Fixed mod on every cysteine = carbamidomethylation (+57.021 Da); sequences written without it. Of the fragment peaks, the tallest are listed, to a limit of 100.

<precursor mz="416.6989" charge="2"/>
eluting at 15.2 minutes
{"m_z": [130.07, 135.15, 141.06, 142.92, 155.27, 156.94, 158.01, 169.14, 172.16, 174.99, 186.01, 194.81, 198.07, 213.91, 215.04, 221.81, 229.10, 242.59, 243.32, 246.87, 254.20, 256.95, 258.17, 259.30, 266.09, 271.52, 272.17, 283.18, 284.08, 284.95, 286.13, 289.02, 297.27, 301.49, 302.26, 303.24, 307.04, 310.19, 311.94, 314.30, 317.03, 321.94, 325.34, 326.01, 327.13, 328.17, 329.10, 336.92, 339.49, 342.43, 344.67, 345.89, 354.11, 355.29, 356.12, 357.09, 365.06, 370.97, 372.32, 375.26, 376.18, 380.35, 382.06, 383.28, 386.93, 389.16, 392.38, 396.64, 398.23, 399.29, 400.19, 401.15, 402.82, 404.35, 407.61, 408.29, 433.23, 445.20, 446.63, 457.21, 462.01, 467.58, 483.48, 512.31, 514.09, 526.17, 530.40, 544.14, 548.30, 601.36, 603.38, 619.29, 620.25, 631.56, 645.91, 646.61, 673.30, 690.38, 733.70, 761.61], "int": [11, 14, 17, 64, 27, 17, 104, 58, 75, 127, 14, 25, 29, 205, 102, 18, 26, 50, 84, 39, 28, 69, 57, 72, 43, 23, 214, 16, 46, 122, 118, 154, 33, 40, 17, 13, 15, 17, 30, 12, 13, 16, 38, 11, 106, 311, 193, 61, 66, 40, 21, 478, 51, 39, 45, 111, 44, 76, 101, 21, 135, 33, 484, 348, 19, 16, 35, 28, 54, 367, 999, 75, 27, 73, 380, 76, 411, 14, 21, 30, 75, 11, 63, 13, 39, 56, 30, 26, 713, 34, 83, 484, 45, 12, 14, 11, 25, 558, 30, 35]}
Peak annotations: 174.99 (y1); 289.02 (y3); 376.18 (y4); 433.23 (y5); 548.30 (y6); 619.29 (y7); 690.38 (y8); 345.89 (y8^2); 284.95 (b4); 400.19 (b5); 457.21 (b6); 544.14 (b7); 158.01 (y1-17); 272.17 (y3-17); 673.30 (y8-17); 526.17 (b7-18); 372.32 (y9-18^2 or a5); 407.61 (parent-18^2); 401.15 (b5 iso1); 620.25 (y7 iso1)
Call: AAAADGSGGR [firm]
Calculated monoisotopic mass: 831.3835 Da | Backbone bonds with an ion: 7 of 9 | Peptide ends: one end was not made by the enzyme | Stretches of unproven order: none

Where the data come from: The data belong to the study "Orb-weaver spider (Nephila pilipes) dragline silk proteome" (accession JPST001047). The material is from Nephila pilipes. Sample conditions: material: dragline silk. Proteins were cut into peptides with trypsin. The spectra were recorded on LTQ Orbitrap. Expect fragment mass errors of up to 0.5 m/z.